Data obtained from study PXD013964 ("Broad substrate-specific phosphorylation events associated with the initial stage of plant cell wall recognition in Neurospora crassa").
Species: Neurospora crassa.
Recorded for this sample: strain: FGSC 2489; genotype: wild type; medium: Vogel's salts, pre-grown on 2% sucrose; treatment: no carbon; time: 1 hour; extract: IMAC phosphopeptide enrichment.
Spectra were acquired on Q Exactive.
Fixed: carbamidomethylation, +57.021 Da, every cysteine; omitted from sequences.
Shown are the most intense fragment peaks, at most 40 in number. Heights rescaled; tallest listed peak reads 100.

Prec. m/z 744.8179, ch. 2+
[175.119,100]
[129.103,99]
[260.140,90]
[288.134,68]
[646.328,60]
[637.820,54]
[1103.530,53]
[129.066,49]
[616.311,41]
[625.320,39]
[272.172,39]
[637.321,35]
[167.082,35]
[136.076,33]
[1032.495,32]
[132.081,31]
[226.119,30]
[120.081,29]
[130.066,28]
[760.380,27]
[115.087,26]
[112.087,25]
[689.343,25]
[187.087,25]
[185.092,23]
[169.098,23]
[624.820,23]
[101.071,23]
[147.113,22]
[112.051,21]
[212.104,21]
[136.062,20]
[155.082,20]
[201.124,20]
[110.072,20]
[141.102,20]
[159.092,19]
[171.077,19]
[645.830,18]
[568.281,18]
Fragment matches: -
Candidate: unknown